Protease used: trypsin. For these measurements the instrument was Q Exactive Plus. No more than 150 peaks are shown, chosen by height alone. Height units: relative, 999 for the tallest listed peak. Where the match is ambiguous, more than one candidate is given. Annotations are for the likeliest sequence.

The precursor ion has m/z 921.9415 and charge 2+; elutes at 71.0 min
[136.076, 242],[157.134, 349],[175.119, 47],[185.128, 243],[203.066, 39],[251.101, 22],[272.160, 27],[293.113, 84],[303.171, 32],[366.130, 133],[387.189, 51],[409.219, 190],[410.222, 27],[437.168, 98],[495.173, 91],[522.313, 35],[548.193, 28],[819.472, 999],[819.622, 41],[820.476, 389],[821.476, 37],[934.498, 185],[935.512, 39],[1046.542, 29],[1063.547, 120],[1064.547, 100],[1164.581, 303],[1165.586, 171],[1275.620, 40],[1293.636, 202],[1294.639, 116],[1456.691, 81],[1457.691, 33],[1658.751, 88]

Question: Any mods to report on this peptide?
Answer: No reportable modification.

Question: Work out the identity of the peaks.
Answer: y1 (175.119); y3 (409.219); y7 (819.472); y8 (934.498); y9 (1063.547); y10 (1164.581); y11 (1293.636); y12 (1456.691); y14 (1658.751); b2 (185.128); b3 (272.160); b4 (387.189); y11-H2O (1275.620); a2 (157.134); internal-SD (203.066); internal-YE (293.113); internal-SDY (366.130); internal-SDYE (495.173); imm. Y (136.076); y3 iso1 (410.222); y7 iso1 (820.476); y7 iso2 (821.476); y9 iso1 (1064.547); y10 iso1 (1165.586); y11 iso1 (1294.639); y12 iso1 (1457.691)

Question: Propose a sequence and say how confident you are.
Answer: AISDYETEDPSLLSFR - 0.99

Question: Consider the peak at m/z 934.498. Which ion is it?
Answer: m/z 934.498 is assigned as y8, that is, the last 8 residues (DPSLLSFR), charge 1+.

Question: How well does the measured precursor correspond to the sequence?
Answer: Theoretical m/z = 921.9414, thus error = +0.1 ppm.

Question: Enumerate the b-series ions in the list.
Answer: b2, b3 and b4.

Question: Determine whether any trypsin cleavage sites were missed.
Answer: None present.